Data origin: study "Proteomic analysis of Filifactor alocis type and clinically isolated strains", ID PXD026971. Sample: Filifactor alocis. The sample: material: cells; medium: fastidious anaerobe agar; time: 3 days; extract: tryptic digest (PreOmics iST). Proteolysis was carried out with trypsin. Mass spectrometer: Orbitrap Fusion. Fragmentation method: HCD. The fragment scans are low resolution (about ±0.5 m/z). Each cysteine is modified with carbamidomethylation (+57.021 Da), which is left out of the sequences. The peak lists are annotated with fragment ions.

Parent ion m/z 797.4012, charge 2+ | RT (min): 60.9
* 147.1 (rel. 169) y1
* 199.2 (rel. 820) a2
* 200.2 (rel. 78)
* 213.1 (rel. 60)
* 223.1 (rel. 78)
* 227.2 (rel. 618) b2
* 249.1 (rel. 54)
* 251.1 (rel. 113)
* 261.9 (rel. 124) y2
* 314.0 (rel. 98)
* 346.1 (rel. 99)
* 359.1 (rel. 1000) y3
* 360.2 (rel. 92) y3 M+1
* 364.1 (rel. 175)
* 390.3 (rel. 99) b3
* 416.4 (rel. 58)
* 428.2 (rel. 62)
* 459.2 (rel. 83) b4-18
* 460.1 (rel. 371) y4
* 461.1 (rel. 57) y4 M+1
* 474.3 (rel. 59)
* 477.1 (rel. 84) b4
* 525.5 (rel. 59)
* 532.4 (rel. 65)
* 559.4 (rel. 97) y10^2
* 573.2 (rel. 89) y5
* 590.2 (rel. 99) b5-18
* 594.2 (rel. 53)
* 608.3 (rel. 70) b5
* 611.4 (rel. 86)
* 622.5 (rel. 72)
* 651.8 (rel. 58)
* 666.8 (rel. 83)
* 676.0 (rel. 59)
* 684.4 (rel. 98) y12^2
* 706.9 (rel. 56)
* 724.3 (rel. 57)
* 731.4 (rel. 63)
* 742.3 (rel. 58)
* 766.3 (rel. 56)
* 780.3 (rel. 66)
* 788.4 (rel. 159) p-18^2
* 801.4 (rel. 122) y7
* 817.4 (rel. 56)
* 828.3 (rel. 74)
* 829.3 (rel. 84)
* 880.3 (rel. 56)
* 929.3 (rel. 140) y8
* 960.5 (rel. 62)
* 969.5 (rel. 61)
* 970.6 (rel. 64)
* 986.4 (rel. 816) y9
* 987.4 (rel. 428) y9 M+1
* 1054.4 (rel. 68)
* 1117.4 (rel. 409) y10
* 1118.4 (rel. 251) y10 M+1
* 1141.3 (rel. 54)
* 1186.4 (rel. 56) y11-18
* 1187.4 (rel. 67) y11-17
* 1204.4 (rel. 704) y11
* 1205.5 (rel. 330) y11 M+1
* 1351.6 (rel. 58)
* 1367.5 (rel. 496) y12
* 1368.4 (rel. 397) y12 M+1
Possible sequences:
  ILYSMGQNNLTPDK | high
Formula: C69H112N18O23S
Calculated mass: 1592.7868 Da
Precursor mass error: +0.6 ppm
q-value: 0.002
Species: Filifactor alocis
Measured neutral mass: 1592.788 Da
Order taken from the database: none